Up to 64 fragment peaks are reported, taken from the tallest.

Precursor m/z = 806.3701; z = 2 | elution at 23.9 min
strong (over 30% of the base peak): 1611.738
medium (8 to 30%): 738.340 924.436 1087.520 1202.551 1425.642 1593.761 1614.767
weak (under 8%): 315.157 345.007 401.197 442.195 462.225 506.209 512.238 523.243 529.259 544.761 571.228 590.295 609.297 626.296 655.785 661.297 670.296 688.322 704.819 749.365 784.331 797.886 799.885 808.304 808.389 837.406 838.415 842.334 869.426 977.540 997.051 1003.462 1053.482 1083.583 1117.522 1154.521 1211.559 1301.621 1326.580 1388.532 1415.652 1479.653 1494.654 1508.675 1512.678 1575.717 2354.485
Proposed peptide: VSVDGTESVEFESAR
Certainty: confident, 99%
Mods: none
Theoretical neutral mass: 1610.7424 Da
Explained intensity: 61%
Bonds covered: 11 of 14
Organism: Periconia digitata
Precursor neutral mass: 1610.726 Da
Peak annotations: 401.197 b4, 462.225 y4, 609.297 y5, 670.296 b7-H2O, 688.322 b7, 704.819 y13-NH3++, 738.340 y6, 837.406 y7, 924.436 y8, 1003.462 b10, 1053.482 y9, 1154.521 y10, 1211.559 y11, 1326.580 y12, 1425.642 y13, 1494.654 y14-H2O, 1512.678 y14, 1611.738 precursor

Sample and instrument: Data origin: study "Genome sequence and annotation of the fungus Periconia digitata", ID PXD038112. Organism of origin: Periconia digitata. Sample details: strain: Y3 (CNCM I-4278); material: mycelium. Proteins were proteolysed with trypsin. Spectrometer: timsTOF Pro.